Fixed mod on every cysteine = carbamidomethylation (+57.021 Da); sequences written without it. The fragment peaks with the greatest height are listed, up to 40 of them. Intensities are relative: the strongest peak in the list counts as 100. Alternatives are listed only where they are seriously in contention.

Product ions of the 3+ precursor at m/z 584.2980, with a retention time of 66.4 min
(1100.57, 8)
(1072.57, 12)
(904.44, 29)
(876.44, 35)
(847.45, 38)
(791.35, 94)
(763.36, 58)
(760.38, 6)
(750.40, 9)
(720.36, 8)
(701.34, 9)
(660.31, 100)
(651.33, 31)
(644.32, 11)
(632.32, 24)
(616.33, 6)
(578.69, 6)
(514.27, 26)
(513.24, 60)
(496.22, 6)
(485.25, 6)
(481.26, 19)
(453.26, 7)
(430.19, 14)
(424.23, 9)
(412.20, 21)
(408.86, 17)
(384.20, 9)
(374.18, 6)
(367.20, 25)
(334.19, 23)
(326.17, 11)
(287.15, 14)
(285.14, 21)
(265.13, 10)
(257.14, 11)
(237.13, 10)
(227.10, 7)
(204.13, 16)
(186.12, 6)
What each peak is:
| m/z | ion |
|---|---|
| 204.13 | y2 +GK |
| 367.20 | y3 +Y |
| 514.27 | y4 +F |
| 651.33 | y5 +H |
| 326.17 | y5^2 |
| 750.40 | y6 +V |
| 847.45 | y7 +P |
| 424.23 | y7^2 |
| 287.15 | b2 +[Carbamyl]-SR |
| 384.20 | b3 +P |
| 513.24 | b4 +E |
| 660.31 | b5 +F |
| 791.35 | b6 +M |
| 904.44 | b7 +L |
| 186.12 | y2-H2O |
| 496.22 | b4-NH3 |
| 632.32 | a5 |
| 763.36 | a6 |
| 876.44 | a7 |
| 227.10 | PE internal |
| 237.13 | VH internal |
| 257.14 | HF-CO internal |
| 285.14 | HF internal |
| 334.19 | PVH internal |
| 374.18 | PEF internal |
| 481.26 | PVHF internal |
| 644.32 | PVHFY internal |
Ranking: {"[Carbamyl]-SRPEFMLPVHFYGK": 0.90}
Monoisotopic mass: 1749.8661 Da | Precursor error: +3.5 ppm | Matched intensity: 85% | Backbone bonds with an ion: 11 of 13 | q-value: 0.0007 | Protein: Glycogen phosphorylase, liver form (PYGL, P06737) | Order not shown by the fragments: S1-R2, G13-K14

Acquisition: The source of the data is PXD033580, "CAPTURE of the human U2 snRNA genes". The material is from Homo sapiens. CRISPR affinity purification in situ of regulatory elements (CAPTURE) was used to identify proteins associated with the tandemly repeated human U2 snRNA genes. HEK293 cells stably expressing biotinylated dCas9 and BirA were transfected with a guide RNA targeting the distal sequence element (DSE, guide 3) or the proximal sequence element (PSE, guide 6), or left without guide as a negative control. Crosslinked chromatin was pulled down with streptavidin and the proteins were identified by mass spectrometry. Sample conditions: strain: HEK293 stably expressing dCas9BAP and BirA; material: crosslinked chromatin; treatment: no guide (dCas9 alone); extract: streptavidin pull-down of biotinylated dCas9 (CAPTURE). The digesting enzyme was trypsin. Instrument used: Q Exactive. Fragmentation used: HCD.